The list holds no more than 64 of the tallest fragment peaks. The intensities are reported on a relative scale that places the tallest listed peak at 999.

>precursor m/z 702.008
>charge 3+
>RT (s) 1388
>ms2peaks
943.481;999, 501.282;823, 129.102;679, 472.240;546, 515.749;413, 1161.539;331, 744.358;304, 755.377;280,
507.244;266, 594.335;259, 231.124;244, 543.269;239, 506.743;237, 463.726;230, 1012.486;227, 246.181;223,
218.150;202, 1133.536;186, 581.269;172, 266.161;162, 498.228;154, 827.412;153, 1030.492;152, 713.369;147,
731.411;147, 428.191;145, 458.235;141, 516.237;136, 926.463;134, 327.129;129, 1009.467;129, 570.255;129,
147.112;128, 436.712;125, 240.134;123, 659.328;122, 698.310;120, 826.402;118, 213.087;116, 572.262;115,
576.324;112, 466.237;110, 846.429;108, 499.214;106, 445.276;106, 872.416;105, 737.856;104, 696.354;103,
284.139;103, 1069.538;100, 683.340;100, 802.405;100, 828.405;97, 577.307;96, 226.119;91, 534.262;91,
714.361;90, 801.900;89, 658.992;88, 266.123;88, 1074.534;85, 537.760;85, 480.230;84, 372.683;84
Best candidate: KERNTDQASMPE(+57.02)NTVAQK, probability 35%
Fragment ions: 129.10 [y1-H2O] | 147.11 [y1] | 240.13 [b2-H2O] | 372.68 [b6++] | 436.71 [b7++] | 445.28 [y4] | 463.73 [b8-NH3++] | 472.24 [b8++] | 499.21 [internal PE(+57.02)NT] | 506.74 [b9-H2O++] | 507.24 [b9-NH3++] | 515.75 [b9++] | 537.76 [y9++] | 572.26 [b10-H2O++] | 581.27 [b10++] | 744.36 [b6] | 828.41 [y7-H2O] | 846.43 [y7] | 872.42 [b7] | 926.46 [y8-NH3] | 943.48 [y8] | 1012.49 [b9-H2O] | 1030.49 [b9] | 1074.53 [y9] | 1133.54 [a10] | 1161.54 [b10]

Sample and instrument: The sample was prepared from Homo sapiens. Experimental condition: material: L-PRF conditioned medium; extract: conditioned medium, 3 kDa ultrafiltration. The digest was prepared with trypsin. Fragmentation: HCD; instrument: LTQ Orbitrap Elite.